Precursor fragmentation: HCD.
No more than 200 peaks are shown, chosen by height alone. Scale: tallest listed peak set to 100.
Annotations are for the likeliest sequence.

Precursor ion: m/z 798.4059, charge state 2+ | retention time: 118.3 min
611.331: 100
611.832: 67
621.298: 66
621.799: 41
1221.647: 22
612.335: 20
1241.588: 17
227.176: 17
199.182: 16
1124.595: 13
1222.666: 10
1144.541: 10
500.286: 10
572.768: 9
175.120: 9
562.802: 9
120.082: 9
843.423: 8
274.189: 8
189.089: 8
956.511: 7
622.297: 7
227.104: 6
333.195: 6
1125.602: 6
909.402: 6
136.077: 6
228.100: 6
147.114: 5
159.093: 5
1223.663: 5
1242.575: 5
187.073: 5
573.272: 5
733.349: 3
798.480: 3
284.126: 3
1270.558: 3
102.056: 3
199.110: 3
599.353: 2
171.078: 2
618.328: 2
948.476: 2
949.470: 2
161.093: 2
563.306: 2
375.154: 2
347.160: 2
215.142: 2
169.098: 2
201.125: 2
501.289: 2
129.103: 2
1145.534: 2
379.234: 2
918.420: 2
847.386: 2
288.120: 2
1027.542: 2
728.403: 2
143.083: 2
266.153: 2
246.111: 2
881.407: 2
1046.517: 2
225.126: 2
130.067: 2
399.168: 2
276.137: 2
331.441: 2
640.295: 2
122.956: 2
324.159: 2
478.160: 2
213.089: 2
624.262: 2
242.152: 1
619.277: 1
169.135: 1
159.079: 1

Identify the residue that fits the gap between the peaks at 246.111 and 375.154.
That is a gap of 129.043, so it matches glutamate (E) (residue mass 129.043).

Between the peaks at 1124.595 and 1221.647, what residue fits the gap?
Measured gap 97.052 versus residue mass 97.053: a match to proline (P).

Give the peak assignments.
immonium E 102.056 | int. TG 159.079 | a2 161.093 | int. PA 169.098 | b2-H2O 171.078 | y1 175.120 | int. GE 187.073 | b2 189.089 | int. EP-CO 199.110 | int. EP 227.104 | b3-H2O 228.100 | b3 246.111 | int. PPA 266.153 | y2 274.189 | int. GEP 284.126 | int. TGE 288.120 | int. EPP 324.159 | a4 347.160 | b4 375.154 | int. PPAL 379.234 | y4 500.286 | y4 13C 501.289 | y10^2 562.802 | y10^2 13C 563.306 | y5 599.353 | y11^2 611.331 | y11^2 13C 611.832 | y11^2 13C2 612.335 | b7 640.295 | y6 728.403 | y7 843.423 | y8 956.511 | y9 1027.542 | y10 1124.595 | y10 13C 1125.602 | y11 1221.647

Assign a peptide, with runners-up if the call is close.
STGEPPALDEVPEVR
Probability correct: 0.99

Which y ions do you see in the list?
y1, y2, y4, y5, y6, y7, y8, y9, y10 and y11.

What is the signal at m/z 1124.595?
m/z 1124.595 = y10; the last 10 residues (PALDEVPEVR), charge 1+.

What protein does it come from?
Carboxypeptidase D (CPD, O75976), residues 225 to 239.